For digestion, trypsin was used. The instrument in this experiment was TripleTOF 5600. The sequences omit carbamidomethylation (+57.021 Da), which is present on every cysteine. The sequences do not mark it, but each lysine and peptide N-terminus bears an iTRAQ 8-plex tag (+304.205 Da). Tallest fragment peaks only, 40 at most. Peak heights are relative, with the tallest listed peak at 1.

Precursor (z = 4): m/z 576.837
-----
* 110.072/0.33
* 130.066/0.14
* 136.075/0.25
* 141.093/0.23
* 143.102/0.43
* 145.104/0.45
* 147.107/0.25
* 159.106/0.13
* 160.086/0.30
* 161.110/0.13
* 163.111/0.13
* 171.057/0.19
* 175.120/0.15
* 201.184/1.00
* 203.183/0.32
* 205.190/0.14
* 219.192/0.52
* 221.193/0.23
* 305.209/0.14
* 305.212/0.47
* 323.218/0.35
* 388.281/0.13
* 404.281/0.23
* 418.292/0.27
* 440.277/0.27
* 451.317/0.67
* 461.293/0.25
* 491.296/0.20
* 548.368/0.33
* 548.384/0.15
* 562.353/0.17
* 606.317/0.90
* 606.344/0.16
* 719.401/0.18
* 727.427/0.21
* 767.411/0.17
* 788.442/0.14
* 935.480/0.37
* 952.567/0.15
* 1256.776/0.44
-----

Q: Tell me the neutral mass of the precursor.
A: Neutral mass: 2303.319 Da; formula: (m/z − 1.00728) × 4.

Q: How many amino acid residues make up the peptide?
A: Number of residues: 11.

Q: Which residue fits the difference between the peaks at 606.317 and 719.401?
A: Taking the difference yields 113.084, in agreement with leucine or isoleucine (L/I), residue mass 113.084.

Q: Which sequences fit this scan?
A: WDLSELPKFEK (secure)

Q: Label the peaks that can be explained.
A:
b2 606.317
y1 451.317
whole tag 305.212
y5 1256.776
b5 935.480
y3 727.427
b3 719.401
y2-H2O 562.353

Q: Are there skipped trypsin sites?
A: Yes; the enzyme missed 1, after K8.